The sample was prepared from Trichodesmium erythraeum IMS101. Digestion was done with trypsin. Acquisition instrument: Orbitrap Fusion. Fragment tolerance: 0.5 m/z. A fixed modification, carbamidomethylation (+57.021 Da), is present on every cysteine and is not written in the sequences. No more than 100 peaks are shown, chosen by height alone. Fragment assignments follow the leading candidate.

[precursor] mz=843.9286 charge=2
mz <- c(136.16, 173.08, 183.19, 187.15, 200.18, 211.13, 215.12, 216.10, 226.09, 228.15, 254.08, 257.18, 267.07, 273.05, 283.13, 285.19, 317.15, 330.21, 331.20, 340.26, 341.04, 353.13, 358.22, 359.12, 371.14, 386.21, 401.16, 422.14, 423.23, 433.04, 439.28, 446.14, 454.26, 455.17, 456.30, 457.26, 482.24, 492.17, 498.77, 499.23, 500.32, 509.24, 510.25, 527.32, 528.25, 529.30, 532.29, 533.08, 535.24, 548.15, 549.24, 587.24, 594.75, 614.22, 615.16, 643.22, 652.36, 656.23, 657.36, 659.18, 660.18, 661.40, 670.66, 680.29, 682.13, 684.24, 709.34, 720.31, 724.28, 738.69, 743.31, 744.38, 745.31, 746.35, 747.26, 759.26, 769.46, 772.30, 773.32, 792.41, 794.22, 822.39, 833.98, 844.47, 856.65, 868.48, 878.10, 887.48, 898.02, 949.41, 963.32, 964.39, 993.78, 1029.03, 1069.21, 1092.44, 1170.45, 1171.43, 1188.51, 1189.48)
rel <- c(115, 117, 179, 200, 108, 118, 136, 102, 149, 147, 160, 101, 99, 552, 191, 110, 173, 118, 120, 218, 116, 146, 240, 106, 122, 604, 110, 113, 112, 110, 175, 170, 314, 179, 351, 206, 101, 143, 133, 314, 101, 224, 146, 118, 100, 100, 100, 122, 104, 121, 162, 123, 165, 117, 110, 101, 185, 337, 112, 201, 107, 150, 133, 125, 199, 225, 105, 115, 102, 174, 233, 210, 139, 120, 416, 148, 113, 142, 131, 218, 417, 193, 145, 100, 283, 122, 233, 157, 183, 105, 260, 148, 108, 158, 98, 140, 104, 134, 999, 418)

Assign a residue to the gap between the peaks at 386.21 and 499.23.
The residue mass of leucine or isoleucine (L/I) is 113.08, which matches the gap of 113.02.

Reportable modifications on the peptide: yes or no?
No modification to report.

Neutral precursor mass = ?
Computed: 1685.843 Da. Method: (m/z − 1.00728) × 2.

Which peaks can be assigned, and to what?
1188.51 = y10+ | 386.21 = b4+ | 1189.48 = y10+ isotope | 656.23 = y5+ | 499.23 = b5+ | 963.32 = y8+ | 743.31 = y6+ | 509.24 = y4+ | 187.15 = a2+ | 594.75 = y10++ | 254.08 = b3-H2O+ | 964.39 = y8+ isotope | 492.17 = y4-NH3+ | 215.12 = b2+ | 136.16 = imm Y | 422.14 = y3+ | 657.36 = y5+ isotope | 724.28 = b7+ | 500.32 = b5+ isotope | 482.24 = b5-NH3+

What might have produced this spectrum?
ITGNLPQGYSFSFQK (0.99)

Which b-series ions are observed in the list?
b2, b4, b5 and b7.